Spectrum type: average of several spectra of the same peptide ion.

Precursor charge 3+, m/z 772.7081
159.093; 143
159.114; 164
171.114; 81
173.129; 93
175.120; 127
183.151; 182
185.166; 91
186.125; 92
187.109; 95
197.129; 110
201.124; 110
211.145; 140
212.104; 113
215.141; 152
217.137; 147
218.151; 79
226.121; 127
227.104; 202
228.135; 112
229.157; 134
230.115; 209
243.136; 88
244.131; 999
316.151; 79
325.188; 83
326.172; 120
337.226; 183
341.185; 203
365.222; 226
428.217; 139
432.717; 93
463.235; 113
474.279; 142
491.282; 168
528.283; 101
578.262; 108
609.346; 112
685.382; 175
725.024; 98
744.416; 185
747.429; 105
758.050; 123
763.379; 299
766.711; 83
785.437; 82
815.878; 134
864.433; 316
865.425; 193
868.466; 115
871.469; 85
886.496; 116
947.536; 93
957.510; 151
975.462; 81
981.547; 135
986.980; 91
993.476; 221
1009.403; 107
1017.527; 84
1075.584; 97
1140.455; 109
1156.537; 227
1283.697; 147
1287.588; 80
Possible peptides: {"VSLD(+43.99)KVIETMYETGKDMNAK": "99%"}
PTMs: carboxylation on D4 | Calculated monoisotopic mass: 2315.1025 Da | Cleavages seen: 10 of 19 | Taxon: Escherichia coli
Marked peaks:
864.433 → y8
763.379 → y7
1156.537 → y10
993.476 → y9
865.425 → y8 iso1
159.114 → a2
815.878 → y14(2+)
463.235 → y4
201.124 → y2-NH3
578.262 → y5
187.109 → b2
432.717 → y8(2+)
766.711 → parent-H2O(3+)
975.462 → y9-H2O
1287.588 → y11
218.151 → y2

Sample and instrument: Organism of origin: Escherichia coli. Ion dissociation was performed by HCD.